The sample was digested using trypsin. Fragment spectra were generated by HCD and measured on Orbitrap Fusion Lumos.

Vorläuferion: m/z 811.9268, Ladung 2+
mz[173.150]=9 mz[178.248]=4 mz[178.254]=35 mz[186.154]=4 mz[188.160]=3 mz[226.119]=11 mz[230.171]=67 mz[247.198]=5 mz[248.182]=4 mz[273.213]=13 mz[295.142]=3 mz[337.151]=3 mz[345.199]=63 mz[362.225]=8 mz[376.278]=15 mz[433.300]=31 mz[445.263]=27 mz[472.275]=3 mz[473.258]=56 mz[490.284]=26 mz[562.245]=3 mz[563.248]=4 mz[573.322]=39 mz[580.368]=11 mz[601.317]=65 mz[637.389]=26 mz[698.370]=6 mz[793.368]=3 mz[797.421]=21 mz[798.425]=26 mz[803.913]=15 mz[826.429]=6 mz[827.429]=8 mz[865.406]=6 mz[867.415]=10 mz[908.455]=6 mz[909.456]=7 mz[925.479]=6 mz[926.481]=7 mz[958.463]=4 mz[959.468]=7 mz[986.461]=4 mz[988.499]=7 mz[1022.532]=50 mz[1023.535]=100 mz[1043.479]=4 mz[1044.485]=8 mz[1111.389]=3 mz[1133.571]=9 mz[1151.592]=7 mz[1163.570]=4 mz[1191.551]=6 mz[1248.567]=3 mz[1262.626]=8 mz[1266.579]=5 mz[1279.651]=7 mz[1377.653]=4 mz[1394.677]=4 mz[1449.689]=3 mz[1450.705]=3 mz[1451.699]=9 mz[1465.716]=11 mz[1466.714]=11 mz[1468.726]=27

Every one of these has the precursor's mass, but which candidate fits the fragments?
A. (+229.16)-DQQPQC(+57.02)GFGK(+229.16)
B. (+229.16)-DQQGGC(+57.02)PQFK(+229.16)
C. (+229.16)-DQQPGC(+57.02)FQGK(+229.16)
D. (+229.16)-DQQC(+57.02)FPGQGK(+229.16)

A, i.e. (+229.16)-DQQPQC(+57.02)GFGK(+229.16). Ion matches (b and y): 14 for A, 5 for B, 8 for C and 6 for D.

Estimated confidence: 99%
Fragment ions:
226.119  internal-QP
230.171  tag ion
345.199  b1+
376.278  y1+
433.300  y2+
445.263  a2+
473.258  b2+
573.322  a3+
580.368  y3+
601.317  b3+
637.389  y4+
698.370  b4+
797.421  y5+
826.429  b5+
908.455  y6-NH3+
909.456  y6-NH3+ iso1
925.479  y6+
926.481  y6+ iso1
958.463  a6+
986.461  b6+
1022.532  y7+
1043.479  b7+
1133.571  y8-NH3+